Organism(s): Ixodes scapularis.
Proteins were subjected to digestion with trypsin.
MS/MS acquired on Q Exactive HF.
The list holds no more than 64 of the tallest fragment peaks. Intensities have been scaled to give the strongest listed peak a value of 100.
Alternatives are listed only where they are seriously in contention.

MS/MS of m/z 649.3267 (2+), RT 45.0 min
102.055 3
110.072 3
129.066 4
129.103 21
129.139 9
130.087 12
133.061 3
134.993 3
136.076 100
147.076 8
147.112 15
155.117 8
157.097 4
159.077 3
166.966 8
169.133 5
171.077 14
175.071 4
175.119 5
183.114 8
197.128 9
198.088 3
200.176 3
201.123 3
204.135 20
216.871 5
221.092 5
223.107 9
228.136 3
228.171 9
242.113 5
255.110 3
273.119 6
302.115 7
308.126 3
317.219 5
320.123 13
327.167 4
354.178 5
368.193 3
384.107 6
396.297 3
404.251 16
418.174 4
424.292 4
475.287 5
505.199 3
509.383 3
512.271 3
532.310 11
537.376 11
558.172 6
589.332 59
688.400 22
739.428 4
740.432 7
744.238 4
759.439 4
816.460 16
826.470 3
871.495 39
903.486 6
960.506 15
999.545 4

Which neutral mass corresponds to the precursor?
1296.639 Da = 2 × (m/z − 1.00728).

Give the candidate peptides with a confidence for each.
- SSYGSGAVGGASLGK (prob. 0.90)

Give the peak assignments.
136.076,immonium Y
589.332,y7+
688.400,y8+
129.103,y1-H2O+
204.135,y2+
816.460,y10+
404.251,y4+
147.112,y1+
960.506,y12+
320.123,b3-H2O+
130.087,y1-NH3+
532.310,y6+
147.076,a2+
183.114,internal-SL-H2O
903.486,y11+
273.119,internal-GSGA
317.219,y3+
221.092,internal-YG
475.287,y5+
759.439,y9+
175.071,b2+
157.097,internal-VG
129.066,internal-GA
159.077,internal-AS
201.123,internal-SL
308.126,internal-SYG
228.136,internal-GAV

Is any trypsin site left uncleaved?
Missed cleavages: none.

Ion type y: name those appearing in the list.
y1, y2, y3, y4, y5, y6, y7, y8, y9, y10, y11 and y12.